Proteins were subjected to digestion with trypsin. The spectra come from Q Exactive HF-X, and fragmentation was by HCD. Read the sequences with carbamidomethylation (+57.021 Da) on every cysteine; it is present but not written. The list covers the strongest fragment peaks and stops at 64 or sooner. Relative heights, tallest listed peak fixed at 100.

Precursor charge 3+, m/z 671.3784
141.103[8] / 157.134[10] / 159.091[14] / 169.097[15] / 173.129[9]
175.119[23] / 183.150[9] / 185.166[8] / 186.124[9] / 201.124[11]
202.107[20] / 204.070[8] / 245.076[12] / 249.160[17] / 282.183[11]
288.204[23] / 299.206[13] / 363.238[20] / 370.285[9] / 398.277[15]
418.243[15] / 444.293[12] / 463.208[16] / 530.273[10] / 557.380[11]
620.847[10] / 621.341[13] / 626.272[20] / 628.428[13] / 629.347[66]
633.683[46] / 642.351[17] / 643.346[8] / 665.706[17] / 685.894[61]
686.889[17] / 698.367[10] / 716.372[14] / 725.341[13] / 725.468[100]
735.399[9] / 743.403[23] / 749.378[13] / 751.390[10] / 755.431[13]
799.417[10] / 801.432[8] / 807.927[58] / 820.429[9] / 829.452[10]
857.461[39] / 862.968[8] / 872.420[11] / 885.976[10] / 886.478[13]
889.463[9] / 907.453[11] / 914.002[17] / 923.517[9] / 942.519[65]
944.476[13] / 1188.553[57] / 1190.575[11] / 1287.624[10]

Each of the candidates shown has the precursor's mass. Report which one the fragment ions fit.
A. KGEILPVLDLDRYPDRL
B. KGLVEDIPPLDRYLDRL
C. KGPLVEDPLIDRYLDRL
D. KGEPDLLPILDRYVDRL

KGLVEDIPPLDRYLDRL, choice B. Series b and y, matched ions: 5 for A, 15 for B, 6 for C and 6 for D.

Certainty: 99%
Fragment assignments:
b3-H2O++	141.10
b2-NH3+	169.10
b2+	186.12
internal ED	245.08
b3-NH3+	282.18
y2+	288.20
b3+	299.21
a4+	370.29
b4+	398.28
y6++	418.24
y10-NH3++	620.85
y10++	629.35
b6+	642.35
precursor-NH3+++	665.71
y11++	685.89
y12++	743.40
b7+	755.43
y13-NH3++	799.42
y13++	807.93
y14++	857.46
b15++	862.97
y15++	914.00
y16++	942.52